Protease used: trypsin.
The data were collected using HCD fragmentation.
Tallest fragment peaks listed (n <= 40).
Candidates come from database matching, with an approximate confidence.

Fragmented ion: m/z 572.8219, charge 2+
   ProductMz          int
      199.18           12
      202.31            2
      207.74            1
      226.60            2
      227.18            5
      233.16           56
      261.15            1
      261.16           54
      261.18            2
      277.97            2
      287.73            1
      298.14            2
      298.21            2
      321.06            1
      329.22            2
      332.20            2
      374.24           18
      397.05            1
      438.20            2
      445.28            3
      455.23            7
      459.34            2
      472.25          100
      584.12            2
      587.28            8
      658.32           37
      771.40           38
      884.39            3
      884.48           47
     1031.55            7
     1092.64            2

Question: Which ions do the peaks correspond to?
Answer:
- 472.25: y4
- 587.28: y5 +D
- 658.32: y6 +A
- 771.40: y7 +I
- 884.48: y8 +L
- 1031.55: y9 +F
- 261.16: b2 +IF
- 374.24: b3 +L
- 455.23: y4-NH3
- 233.16: a2
- 199.18: internal LI-CO
- 227.18: internal LI
- 298.14: internal PAE
- 298.21: internal LIA
- 445.28: internal FLIA

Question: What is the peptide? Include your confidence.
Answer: IFLIADPAER (prob. 0.99)

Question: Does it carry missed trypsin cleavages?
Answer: Zero.

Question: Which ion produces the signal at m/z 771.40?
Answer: m/z 771.40 is identified as y7, representing the last 7 residues (IADPAER), charge 1+.